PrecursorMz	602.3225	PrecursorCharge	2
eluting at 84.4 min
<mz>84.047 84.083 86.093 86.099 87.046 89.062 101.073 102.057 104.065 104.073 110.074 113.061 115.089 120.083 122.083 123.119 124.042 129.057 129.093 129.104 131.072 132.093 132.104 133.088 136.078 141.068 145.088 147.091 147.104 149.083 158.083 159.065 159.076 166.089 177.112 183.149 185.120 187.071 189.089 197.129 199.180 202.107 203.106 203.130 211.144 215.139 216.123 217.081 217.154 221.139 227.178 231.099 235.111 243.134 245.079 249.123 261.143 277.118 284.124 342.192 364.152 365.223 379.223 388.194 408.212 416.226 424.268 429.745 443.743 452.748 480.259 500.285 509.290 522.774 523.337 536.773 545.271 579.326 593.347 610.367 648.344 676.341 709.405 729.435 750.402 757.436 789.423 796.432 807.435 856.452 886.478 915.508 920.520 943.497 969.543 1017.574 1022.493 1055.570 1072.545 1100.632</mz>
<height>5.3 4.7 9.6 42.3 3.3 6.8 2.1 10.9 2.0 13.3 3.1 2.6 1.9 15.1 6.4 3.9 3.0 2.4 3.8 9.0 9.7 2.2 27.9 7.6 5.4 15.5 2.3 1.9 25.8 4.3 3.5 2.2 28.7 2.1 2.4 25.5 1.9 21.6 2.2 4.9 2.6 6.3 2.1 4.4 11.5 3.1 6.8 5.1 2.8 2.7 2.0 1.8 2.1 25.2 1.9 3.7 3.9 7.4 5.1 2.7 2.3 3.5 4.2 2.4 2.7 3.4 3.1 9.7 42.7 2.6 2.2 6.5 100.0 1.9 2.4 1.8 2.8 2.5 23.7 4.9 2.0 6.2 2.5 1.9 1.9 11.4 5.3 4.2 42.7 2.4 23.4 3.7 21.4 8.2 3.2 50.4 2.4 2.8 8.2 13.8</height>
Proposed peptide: GEPLGRVSFEL (99%)
Monoisotopic mass: 1202.6295 Da | Precursor error: +0.8 ppm | Matched intensity: 55% | Bond coverage: 7 of 10 | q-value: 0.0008 | From protein: Peptidyl-prolyl cis-trans isomerase A (PPIA, P62937) | Taxon: Homo sapiens | Stretches of unproven order: G1-E2, G5-V7
Peak identities: 86.10 [imm(L/I)] | 120.08 [imm(F)] | 132.10 [y1] | 159.08 [a2] | 183.15 [int PL-CO] | 187.07 [b2] | 211.14 [int PL] | 243.13 [y2-H2O] | 249.12 [int FE-CO] | 261.14 [y2] | 277.12 [int FE] | 284.12 [b3] | 364.15 [int SFE] | 408.21 [y3] | 424.27 [int PLGR] | 500.29 [y9-H2O^2+] | 509.29 [y9^2+] | 523.34 [int PLGRV] | 536.77 [b10^2+] | 610.37 [int PLGRVS] | 709.41 [b7] | 789.42 [y7-H2O] | 796.43 [b8] | 807.44 [y7] | 915.51 [a9] | 920.52 [y8] | 943.50 [b9] | 1017.57 [y9] | 1072.55 [b10]

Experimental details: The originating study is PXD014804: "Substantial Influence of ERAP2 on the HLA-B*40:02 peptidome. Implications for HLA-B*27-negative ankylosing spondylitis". The sample analysed here came from Homo sapiens. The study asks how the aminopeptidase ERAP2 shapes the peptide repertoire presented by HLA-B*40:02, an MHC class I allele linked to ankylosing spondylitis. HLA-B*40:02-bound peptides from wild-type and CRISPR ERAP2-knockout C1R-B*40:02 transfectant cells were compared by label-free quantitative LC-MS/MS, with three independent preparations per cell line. No protease was added before measurement. Acquisition: HCD on Q Exactive.